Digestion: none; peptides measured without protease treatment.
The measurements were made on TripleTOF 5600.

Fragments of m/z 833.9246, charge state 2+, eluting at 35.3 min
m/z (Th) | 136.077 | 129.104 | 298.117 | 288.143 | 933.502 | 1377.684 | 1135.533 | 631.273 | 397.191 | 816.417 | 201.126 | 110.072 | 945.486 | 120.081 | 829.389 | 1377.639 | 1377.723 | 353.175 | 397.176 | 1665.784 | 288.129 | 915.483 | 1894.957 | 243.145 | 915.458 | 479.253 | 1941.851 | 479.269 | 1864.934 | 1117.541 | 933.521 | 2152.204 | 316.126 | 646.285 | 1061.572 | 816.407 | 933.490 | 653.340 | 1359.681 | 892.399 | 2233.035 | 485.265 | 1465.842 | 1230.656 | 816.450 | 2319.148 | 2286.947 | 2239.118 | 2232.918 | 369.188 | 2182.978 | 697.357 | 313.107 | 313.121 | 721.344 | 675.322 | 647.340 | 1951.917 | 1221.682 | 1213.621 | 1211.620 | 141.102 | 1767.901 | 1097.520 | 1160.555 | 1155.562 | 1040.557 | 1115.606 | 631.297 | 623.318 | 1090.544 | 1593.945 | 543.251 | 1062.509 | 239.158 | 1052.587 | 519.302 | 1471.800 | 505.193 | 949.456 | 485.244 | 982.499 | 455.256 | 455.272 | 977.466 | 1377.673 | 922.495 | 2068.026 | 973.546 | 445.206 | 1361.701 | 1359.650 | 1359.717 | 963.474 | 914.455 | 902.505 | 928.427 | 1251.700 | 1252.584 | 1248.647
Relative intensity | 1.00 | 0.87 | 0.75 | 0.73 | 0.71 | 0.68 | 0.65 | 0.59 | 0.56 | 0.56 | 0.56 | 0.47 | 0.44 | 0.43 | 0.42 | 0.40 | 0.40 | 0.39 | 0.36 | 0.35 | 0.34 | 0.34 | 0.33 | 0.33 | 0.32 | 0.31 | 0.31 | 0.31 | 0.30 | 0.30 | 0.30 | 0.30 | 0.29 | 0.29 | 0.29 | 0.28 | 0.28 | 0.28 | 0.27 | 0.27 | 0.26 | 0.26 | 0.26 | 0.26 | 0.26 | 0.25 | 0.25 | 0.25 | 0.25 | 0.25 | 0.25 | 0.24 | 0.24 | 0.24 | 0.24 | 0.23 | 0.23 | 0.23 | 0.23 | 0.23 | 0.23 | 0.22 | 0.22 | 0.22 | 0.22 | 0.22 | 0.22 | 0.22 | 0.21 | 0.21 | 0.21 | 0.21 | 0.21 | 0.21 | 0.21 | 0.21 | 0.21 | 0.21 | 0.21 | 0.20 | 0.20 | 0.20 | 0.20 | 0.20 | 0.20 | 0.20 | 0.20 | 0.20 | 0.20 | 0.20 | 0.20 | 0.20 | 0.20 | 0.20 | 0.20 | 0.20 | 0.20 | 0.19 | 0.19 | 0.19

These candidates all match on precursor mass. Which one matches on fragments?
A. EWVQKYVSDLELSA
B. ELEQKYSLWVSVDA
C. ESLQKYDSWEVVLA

Select A (EWVQKYVSDLELSA).

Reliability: 0.99
Ions assigned: {"136.08": "imm(Y)", "288.13": "a2", "298.12": "b2-H2O", "316.13": "b2", "397.19": "b3-H2O", "519.30": "VQKY internal", "543.25": "b4", "647.34": "y6", "653.34": "b5-H2O", "816.41": "b6-H2O", "915.48": "b7-H2O", "933.49": "b7", "1117.54": "b9-H2O", "1135.53": "b9", "1230.66": "b10-H2O", "1248.65": "b10", "1359.65": "b11-H2O", "1377.67": "b11"}